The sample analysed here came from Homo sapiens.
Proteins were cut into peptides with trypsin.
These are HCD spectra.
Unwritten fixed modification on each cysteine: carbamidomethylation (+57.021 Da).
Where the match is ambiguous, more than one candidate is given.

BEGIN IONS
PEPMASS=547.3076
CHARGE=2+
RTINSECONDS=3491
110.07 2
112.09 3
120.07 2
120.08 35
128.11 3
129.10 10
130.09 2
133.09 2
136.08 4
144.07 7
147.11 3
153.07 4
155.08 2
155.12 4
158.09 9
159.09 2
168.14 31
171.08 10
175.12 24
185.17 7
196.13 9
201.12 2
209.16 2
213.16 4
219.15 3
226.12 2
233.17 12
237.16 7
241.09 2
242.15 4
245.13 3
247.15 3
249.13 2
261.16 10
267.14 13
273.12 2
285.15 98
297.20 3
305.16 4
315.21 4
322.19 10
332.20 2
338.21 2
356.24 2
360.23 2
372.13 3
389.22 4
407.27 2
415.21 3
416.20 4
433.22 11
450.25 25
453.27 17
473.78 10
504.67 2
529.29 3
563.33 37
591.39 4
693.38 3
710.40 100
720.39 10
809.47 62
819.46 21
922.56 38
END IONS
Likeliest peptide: [Acetyl]-ELVFLQFR
Estimated confidence: very high
PTMs: acetylation on the N-terminus
Matched intensity: 74%
Bond coverage: 7 of 7
From protein: Proton-activated chloride channel (PACC1, Q9H813)
Residues: 181-188
Observed mass: 1092.601 Da
Residues the ladder does not order: none
Ion assignments:
175.12	y1
322.19	y2
450.25	y3
563.33	y4
710.40	y5
809.47	y6
922.56	y7
285.15	b2
158.09	y1-NH3
305.16	y2-NH3
433.22	y3-NH3
693.38	y5-NH3
453.27	y7-NH3^2
267.14	b2-H2O
144.07	a1
185.17	int. LV-CO
213.16	int. LV
219.15	int. VF-CO
233.17	int. FL-CO
242.15	int. LQ
247.15	int. VF
261.16	int. FL
360.23	int. LVF
389.22	int. FLQ
112.09	R-NH3 immonium
120.08	F immonium